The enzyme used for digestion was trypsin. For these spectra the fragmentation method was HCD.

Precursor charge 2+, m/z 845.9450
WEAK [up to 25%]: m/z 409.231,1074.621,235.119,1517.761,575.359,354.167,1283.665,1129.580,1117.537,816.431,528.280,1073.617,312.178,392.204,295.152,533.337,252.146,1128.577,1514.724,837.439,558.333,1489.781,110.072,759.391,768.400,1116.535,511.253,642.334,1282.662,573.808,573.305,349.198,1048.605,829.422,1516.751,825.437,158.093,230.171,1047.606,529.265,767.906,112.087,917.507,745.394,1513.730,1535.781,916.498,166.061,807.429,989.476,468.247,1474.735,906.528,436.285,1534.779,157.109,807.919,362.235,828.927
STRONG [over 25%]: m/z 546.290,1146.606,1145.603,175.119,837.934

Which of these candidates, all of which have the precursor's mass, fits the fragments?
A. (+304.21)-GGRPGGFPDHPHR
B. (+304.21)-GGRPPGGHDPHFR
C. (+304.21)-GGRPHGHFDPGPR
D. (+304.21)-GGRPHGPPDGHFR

Pick A, (+304.21)-GGRPGGFPDHPHR.

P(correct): 0.99
Fragment annotation: 546.290 (y_4) | 1145.603 (b_9) | 175.119 (y_1) | 409.231 (y_3) | 235.119 (int. HP) | 575.359 (b_3) | 528.280 (y_4-18) | 312.178 (y_2) | 392.204 (y_3-17) | 295.152 (y_2-17) | 1128.577 (b_9-17) | 837.439 (parent-17^2) | 558.333 (b_3-17) | 110.072 (Imm-H) | 1116.535 (y_10) | 1282.662 (b_10) | 573.808 (b_9^2 iso1) | 573.305 (b_9^2) | 158.093 (y_1-17) | 529.265 (y_4-17) | 112.087 (Imm-R-17) | 916.498 (b_7-17) | 157.109 (y_1-18) | 362.235 (b_1)